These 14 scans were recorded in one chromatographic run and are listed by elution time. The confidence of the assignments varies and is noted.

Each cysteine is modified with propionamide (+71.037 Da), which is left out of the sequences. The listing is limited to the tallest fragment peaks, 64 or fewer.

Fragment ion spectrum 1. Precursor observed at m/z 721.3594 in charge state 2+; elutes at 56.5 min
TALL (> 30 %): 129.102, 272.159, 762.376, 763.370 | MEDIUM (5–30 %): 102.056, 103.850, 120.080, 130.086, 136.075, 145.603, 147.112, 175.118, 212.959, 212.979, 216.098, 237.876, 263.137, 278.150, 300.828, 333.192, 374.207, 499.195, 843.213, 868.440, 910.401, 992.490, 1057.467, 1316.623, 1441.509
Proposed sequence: TGIIFM[Oxidation]PGTTQ[Deamidated]MK, probability 95%
Mass error: +3.4 ppm
Assignments: 120.080 = imm F, 129.102 = y1-H2O, 130.086 = y1-NH3, 147.112 = y1, 272.159 = b3, 278.150 = y2, 763.370 = y7, 910.401 = y8, 1057.467 = y9

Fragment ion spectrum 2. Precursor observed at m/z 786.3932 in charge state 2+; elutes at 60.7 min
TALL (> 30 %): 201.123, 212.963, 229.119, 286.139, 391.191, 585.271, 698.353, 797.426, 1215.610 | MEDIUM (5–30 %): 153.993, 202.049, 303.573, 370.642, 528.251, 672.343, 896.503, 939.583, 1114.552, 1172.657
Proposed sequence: DLGATW[Dioxidation]VVLGHSER, probability 90%
Mass error: -1.3 ppm
Assignments: 201.123 = a2, 229.119 = b2, 286.139 = b3, 391.191 = y3, 528.251 = y4, 585.271 = y5, 672.343 = y12^2, 698.353 = y6, 797.426 = y7, 896.503 = y8, 1114.552 = y9, 1215.610 = y10

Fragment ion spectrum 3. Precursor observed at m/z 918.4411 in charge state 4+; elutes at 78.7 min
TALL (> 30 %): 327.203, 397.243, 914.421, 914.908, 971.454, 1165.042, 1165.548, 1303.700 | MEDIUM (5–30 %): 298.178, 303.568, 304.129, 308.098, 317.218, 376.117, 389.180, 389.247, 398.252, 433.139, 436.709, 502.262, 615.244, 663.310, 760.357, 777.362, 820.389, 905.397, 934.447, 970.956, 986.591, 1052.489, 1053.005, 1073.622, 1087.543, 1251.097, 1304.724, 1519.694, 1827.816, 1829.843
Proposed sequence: NLVFSSSATVYGNPQYLPLDEAHPTGGCTNPYGK picked at isotope +2, probability 60%
Assignments: 327.203 = b3, 389.180 = int. PQY, 502.262 = int. PQYL, 663.310 = int. PLDEAH, 914.421 = y17^2, 970.956 = y18^2, 971.454 = y18^2 iso1, 1052.489 = y19^2, 1165.042 = y21^2, 1165.548 = y11, 1827.816 = y17

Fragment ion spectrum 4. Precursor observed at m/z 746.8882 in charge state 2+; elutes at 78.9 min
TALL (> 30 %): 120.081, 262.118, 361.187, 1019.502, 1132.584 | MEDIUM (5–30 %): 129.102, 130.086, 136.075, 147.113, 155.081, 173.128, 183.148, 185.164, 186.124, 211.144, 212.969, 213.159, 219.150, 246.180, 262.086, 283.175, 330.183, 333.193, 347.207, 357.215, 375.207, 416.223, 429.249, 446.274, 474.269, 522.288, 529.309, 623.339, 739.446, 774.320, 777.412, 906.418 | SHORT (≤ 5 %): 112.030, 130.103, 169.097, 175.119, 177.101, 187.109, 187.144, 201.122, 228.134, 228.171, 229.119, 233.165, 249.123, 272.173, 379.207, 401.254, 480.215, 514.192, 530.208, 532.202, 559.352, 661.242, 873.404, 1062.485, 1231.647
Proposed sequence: GGFVLLD[Dehydrated]GETFEVK, probability 55% / GGFVLLDGE[Dehydrated]TFEVK, probability 30%
The peaks do not settle the modification site.
Assignments (best match): 120.081 = imm F, 129.102 = y1-H2O, 130.086 = y1-NH3, 147.113 = y1, 185.164 = int. VL-CO, 201.122 = int. EV-CO, 213.159 = int. VL, 228.171 = y2-H2O, 229.119 = int. EV, 246.180 = y2, 249.123 = int. TF, 262.118 = b3, 333.193 = a4, 357.215 = y3-H2O, 361.187 = b4, 446.274 = a5, 474.269 = b5, 522.288 = y4, 623.339 = y5, 906.418 = y8, 1019.502 = y9, 1132.584 = y10, 1231.647 = y11

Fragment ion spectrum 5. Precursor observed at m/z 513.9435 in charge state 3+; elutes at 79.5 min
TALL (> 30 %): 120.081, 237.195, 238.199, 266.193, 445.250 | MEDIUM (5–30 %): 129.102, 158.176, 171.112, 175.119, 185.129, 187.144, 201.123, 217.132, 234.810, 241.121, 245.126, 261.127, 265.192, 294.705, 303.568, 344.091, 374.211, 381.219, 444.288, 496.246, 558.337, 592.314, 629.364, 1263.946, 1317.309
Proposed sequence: M[Oxidation]ILFAFGNALAQAR picked at isotope +1, probability 99%
Assignments: 120.081 = imm F, 175.119 = y1, 261.127 = b2, 374.211 = b3, 445.250 = y4, 558.337 = y5, 592.314 = b5, 629.364 = y6

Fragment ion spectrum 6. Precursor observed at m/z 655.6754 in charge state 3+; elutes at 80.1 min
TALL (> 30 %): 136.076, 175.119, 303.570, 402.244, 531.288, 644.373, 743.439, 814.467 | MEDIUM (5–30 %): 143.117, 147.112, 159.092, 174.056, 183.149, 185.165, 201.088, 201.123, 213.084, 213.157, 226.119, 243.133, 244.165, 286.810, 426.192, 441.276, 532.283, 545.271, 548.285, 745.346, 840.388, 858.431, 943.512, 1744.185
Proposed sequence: FTAPQAELYEAVLEVQR picked at isotope +1, probability 99%
Assignments: 136.076 = imm Y, 175.119 = y1, 185.165 = int. VL-CO, 201.088 = int. AE, 213.157 = int. VL, 226.119 = int. PQ, 243.133 = int. EL, 402.244 = y3, 531.288 = y4, 545.271 = b5, 644.373 = y5, 743.439 = y6, 745.346 = b7, 814.467 = y7, 858.431 = b8, 943.512 = y8

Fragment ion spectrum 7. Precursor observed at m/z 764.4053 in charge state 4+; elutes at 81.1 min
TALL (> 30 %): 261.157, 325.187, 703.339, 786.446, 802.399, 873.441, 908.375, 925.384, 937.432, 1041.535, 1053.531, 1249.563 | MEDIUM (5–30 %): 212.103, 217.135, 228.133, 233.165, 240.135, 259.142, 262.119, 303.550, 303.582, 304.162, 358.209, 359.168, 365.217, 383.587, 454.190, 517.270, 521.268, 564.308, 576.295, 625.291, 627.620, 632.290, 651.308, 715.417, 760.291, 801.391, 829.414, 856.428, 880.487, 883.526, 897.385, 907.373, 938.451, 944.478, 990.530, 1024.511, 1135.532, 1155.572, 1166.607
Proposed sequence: none found

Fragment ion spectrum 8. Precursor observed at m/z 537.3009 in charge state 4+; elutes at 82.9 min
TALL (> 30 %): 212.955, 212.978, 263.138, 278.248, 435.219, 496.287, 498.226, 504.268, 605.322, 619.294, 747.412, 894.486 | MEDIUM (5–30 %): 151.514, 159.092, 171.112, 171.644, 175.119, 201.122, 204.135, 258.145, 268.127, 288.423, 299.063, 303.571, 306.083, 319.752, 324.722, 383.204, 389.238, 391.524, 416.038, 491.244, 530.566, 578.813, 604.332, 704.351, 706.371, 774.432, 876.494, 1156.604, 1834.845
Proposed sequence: RPELPPGFYVIGLTGISGSGK picked at isotope +1, probability 99%
Assignments: 204.135 = y2, 258.145 = int. GIS, 383.204 = b3, 435.219 = y5, 496.287 = b4, 578.813 = b10^2, 605.322 = y7, 706.371 = y8, 747.412 = b7, 876.494 = y10, 894.486 = b8, 1156.604 = b10

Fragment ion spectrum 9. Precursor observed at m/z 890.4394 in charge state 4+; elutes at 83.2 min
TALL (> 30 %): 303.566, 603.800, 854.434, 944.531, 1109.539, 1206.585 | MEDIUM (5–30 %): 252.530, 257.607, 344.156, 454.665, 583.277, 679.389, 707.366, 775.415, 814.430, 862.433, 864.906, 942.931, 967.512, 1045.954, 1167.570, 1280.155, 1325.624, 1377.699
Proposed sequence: SQQSDEEPVATSQLLKPHTTSSPPDMSPFFLR picked at isotope +1, probability 60%
Assignments: 344.156 = b3, 603.800 = y10^2, 679.389 = y5, 862.433 = b16-H2O^2, 1109.539 = y9, 1167.570 = b22-H2O^2, 1206.585 = y10, 1377.699 = y25^2

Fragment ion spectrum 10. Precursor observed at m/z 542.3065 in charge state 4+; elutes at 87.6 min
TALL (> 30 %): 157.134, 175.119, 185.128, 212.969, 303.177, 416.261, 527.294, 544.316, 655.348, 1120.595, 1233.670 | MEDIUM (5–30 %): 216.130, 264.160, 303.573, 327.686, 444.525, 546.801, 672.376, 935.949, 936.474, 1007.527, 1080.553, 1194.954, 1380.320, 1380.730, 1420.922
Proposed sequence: ALVQTEDHLLLFLQQLAGR picked at isotope +1, probability 99%
Assignments: 157.134 = a2, 175.119 = y1, 185.128 = b2, 303.177 = y3, 416.261 = y4, 527.294 = y5-NH3, 544.316 = y5, 655.348 = y6-NH3, 672.376 = y6, 1007.527 = b9, 1120.595 = b10, 1233.670 = b11, 1380.730 = b12

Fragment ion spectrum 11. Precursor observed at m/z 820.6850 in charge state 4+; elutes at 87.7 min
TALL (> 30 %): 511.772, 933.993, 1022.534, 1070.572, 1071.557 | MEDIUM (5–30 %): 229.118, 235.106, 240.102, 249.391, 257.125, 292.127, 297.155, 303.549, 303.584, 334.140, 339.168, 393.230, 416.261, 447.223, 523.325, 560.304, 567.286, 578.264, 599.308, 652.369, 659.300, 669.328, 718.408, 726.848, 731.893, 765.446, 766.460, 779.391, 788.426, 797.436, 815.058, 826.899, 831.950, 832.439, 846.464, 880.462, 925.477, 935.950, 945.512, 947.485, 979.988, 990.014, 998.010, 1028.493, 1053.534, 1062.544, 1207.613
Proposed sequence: DLPAQLLELYQQGFSLAALHPFVQPTPER picked at isotope +1, probability 80% / DLPAQLLELYQ[Deamidated]QGFSLAALHPFVQPTPER, probability 10%
The 1 Da shift has two readings: isotope or deamidation.
Assignments (best match): 229.118 = b2, 292.127 = int. GFS, 297.155 = int. PAQ, 523.325 = int. PAQLL, 599.308 = y5, 731.893 = y13^2, 788.426 = y14^2, 831.950 = y15^2, 880.462 = b8, 925.477 = y17-NH3^2, 933.993 = y17^2, 998.010 = y18^2, 1053.534 = y9-NH3, 1070.572 = y9, 1207.613 = y10

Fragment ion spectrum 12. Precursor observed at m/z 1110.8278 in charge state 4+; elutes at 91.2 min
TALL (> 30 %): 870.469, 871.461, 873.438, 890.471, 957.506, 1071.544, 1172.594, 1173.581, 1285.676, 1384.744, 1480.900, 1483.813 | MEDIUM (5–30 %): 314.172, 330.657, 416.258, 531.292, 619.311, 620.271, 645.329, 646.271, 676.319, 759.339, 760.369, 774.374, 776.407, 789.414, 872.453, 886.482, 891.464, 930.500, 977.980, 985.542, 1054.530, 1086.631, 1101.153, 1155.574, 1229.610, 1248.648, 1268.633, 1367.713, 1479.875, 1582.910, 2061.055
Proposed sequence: LAELNSYVPVSAYTGPLVEDFLSDFQVVVLTNSPLEDQLR picked at isotope +2, probability 80% / LAELNSYVPVSAYTGPLVEDFLSDFQ[Deamidated]VVVLTNSPLEDQLR picked at isotope +1, probability 5%
The 1 Da shift has two readings: isotope or deamidation.
Assignments (best match): 314.172 = b3, 416.258 = y3, 531.292 = y4, 619.311 = int. PVSAYT, 774.374 = b7-NH3, 870.469 = y7, 872.453 = b8-H2O, 873.438 = b8-NH3, 890.471 = b8, 957.506 = y8, 1071.544 = y9, 1155.574 = y10-NH3, 1172.594 = y10, 1285.676 = y11, 1367.713 = y12-NH3, 1384.744 = y12, 1483.813 = y13

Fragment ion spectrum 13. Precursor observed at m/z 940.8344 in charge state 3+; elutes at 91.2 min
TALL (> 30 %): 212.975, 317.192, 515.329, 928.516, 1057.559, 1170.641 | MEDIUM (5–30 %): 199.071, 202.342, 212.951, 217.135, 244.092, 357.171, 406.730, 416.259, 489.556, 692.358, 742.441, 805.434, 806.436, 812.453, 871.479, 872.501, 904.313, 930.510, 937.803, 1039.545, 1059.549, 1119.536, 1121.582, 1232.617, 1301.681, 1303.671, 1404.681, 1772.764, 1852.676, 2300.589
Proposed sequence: KTFDSLIQDALDGLMLEGENIVVAAR picked at isotope +2, probability 90%
Assignments: 244.092 = int. QD, 317.192 = y3, 416.259 = y4, 515.329 = y5, 692.358 = b6, 805.434 = b7, 806.436 = b7 iso1, 928.516 = y9, 1039.545 = y10-H2O, 1057.559 = y10, 1170.641 = y11, 1301.681 = y12, 1404.681 = b13

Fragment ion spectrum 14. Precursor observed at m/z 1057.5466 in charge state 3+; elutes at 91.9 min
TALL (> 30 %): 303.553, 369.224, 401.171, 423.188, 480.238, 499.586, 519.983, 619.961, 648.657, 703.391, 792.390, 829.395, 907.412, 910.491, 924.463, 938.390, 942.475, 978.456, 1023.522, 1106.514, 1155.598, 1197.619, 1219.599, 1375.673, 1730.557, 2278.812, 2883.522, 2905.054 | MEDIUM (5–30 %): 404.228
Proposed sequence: ELGSVDDILGPLTEILEGVLQADQQLM[Oxidation]EK picked at isotope +1, probability 90%
Assignments: 423.188 = y3, 792.390 = y6, 829.395 = b8, 907.412 = y7, 924.463 = b9-H2O, 942.475 = b9, 978.456 = y8, 1106.514 = y9, 1155.598 = y10-CH4SO, 1219.599 = y10, 1375.673 = y12

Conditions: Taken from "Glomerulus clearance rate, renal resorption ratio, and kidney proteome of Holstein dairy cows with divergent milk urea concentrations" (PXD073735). The sample was prepared from Bos taurus. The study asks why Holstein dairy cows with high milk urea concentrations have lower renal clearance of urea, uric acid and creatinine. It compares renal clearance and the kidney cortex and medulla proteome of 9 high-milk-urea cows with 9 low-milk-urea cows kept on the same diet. Sample details: strain: German Holstein; material: kidney cortex and medulla; medium: total mixed ration, 15% crude protein. Protease: trypsin. Instrument = Q Exactive HF.